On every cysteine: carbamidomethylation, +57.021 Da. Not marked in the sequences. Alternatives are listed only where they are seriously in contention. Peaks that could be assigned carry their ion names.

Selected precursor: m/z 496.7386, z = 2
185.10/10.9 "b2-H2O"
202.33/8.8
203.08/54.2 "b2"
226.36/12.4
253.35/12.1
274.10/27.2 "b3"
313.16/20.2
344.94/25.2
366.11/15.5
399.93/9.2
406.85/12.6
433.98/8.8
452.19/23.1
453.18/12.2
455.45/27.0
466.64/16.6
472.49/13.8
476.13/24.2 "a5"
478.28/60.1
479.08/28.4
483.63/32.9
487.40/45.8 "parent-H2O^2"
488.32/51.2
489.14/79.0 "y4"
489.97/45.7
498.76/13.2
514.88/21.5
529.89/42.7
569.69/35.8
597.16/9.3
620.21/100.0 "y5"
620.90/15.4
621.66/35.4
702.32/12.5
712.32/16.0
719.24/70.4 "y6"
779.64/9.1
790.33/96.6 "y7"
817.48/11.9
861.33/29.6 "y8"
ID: MAAVMNAER
Confidence: almost certain
Other possibilities: none close
Theoretical neutral mass: 991.4579 Da; Matched intensity: 45%; Bond coverage: 5 of 8; Species: Trichococcus patagoniensis; Neutral mass: 991.463 Da; Residues whose order the peaks leave open: N6-R9

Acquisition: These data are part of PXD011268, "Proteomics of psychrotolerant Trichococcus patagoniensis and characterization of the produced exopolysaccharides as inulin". The sample was taken from Trichococcus patagoniensis. The study examines cold adaptation in the psychrotolerant bacterium Trichococcus patagoniensis, which grows best at 30 °C but can grow below 0 °C and produces exopolysaccharide in the cold. Proteomes of cells grown at 0 °C and 30 °C were compared in quadruplicate cultures. Each sample was split into 4 gel slices, and the exopolysaccharide was characterised. Sample conditions: strain: DSM 18806T; material: cells; treatment: growth at 30 °C; extract: French press lysate, in-gel tryptic digest; fraction: gel slice c. The protein sample was treated with trypsin for digestion. MS instrument: LTQ Orbitrap | fragmentation: CID. Expect fragment mass errors of up to 0.5 m/z.